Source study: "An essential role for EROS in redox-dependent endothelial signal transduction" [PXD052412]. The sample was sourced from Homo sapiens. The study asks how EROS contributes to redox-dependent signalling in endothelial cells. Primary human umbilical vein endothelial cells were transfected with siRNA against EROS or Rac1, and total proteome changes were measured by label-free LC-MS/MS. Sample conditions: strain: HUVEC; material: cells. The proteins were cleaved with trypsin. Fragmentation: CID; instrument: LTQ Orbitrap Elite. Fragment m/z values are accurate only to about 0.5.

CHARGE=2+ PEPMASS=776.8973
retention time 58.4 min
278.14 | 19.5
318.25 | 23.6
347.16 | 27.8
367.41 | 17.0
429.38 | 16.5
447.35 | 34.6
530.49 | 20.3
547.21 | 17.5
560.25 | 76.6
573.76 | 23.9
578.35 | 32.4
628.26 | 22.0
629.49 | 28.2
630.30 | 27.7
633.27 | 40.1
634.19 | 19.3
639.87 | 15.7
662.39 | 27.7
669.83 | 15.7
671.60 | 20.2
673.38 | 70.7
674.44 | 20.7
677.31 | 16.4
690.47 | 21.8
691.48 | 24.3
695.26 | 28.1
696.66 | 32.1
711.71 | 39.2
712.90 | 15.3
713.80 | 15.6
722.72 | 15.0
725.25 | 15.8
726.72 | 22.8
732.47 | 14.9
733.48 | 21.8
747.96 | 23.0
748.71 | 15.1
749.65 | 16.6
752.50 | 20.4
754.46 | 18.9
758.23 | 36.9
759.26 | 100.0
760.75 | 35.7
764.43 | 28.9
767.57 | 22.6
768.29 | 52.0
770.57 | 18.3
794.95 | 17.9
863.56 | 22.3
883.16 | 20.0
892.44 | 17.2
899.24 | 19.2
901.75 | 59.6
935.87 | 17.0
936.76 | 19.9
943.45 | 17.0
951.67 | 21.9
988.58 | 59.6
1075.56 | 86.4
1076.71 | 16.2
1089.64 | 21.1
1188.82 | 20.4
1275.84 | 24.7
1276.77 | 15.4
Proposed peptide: YNSLSSEVILENGK (prob. 0.99)
Modified residues: none | Matched intensity: 39% | Bonds covered: 9 of 13 | Species: Homo sapiens | Measured neutral mass: 1551.780 Da | Cleavage: one end was not made by the enzyme
Assignments:
* 318.25 = y3
* 447.35 = y4
* 560.25 = y5
* 673.38 = y6
* 901.75 = y8
* 988.58 = y9
* 1075.56 = y10
* 1188.82 = y11
* 1275.84 = y12
* 278.14 = b2
* 754.46 = y7-H2O
* 347.16 = b3-H2O
* 547.21 = b5-H2O
* 764.43 = b7-NH3
* 1089.64 = b10-NH3
* 768.29 = precursor-H2O 2+
* 674.44 = y6 iso1
* 1076.71 = y10 iso1
* 1276.77 = y12 iso1